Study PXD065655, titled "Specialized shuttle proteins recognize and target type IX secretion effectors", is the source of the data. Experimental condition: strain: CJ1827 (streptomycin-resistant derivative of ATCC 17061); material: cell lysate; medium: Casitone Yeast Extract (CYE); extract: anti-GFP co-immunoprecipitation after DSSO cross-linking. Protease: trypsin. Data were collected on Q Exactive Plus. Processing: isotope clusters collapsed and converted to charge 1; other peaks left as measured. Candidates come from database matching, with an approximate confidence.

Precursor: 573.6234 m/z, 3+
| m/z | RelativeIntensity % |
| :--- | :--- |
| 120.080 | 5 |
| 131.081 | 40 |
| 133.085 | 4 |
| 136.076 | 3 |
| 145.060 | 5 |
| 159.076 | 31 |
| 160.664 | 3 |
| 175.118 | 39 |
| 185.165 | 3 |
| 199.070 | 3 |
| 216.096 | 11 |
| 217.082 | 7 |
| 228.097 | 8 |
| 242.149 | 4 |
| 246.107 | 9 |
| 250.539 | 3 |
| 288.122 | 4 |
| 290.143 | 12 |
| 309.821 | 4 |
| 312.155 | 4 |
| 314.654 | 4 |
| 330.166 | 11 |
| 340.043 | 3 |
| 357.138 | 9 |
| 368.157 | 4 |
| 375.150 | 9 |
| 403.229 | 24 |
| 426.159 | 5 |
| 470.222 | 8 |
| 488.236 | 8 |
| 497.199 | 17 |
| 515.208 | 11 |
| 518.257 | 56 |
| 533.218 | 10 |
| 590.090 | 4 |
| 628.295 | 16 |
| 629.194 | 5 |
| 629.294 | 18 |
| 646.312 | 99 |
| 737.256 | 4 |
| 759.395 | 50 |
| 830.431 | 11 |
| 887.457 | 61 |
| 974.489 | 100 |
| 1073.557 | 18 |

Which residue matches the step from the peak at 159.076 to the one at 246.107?
Gap: 87.031 | Match: serine (S) | Residue mass: 87.032

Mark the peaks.
175.118 y_1
290.143 y_2
403.229 y_3
518.257 y_4
759.395 y_6
830.431 y_7
887.457 y_8
974.489 y_9
159.076 b_2
246.107 b_3
533.218 b_6
1073.557 b_12
629.294 y_5-NH3
314.654 y_5-H2O++
228.097 b_3-H2O
515.208 b_6-H2O
628.295 b_7-H2O
131.081 a_2
145.060 int(SG)
199.070 int(SE-H2O)
216.096 int(SGA)
217.082 int(SE)
242.149 int(LQ)
312.155 int(SEI-H2O)
330.166 int(SEI)
375.150 int(SASE)

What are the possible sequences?
#1 SASASEIVSGALQDLDR, almost certain

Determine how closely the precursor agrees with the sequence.
By calculation the m/z is 573.6234, which means an error of +0.1 ppm.